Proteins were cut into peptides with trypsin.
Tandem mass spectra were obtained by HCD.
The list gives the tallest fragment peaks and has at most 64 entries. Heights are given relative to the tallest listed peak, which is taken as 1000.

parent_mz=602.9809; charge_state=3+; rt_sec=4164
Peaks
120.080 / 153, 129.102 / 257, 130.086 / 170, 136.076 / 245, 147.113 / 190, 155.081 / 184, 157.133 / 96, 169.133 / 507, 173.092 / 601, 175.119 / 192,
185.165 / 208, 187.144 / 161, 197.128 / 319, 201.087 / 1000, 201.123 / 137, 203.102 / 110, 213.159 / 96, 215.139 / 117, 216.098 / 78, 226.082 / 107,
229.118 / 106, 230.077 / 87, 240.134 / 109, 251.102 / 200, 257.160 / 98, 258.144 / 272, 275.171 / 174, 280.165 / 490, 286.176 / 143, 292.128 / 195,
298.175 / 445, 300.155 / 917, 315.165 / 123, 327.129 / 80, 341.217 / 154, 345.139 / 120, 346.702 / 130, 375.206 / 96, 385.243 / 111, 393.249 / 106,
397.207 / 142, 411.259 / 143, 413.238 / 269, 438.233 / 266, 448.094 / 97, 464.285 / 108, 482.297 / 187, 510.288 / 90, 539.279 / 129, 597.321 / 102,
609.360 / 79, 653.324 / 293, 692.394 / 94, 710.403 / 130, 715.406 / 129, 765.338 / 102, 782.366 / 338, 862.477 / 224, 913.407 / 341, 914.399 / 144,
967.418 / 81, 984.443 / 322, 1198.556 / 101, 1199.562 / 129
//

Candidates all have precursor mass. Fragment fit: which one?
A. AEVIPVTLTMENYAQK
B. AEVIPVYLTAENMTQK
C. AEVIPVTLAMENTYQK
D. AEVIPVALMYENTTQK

Answer: C, AEVIPVTLAMENTYQK. Series b and y, matched ions: 10 for A, 8 for B, 14 for C and 8 for D.

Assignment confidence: 0.99
Ions assigned:
129.102: y1-H2O
130.086: y1-NH3
136.076: immonium Y
147.113: y1
169.133: PV-CO internal
173.092: a2
185.165: VI-CO internal
187.144: TL-CO internal
197.128: PV internal
201.087: b2
201.123: VT internal
213.159: VI internal
215.139: TL internal
216.098: NT internal
229.118: EV internal
257.160: y2-H2O
258.144: y2-NH3
275.171: y2
280.165: PVT-H2O internal
286.176: TLA internal
292.128: YQ internal
298.175: PVT internal
300.155: b3
327.129: ENT-H2O internal
345.139: ENT internal
385.243: a4
411.259: IPVT internal
413.238: b4
438.233: y3
482.297: a5
510.288: b5
539.279: y4
609.360: b6
653.324: y5
692.394: b7-H2O
710.403: b7
765.338: y6-NH3
782.366: y6
913.407: y7
967.418: y8-NH3
984.443: y8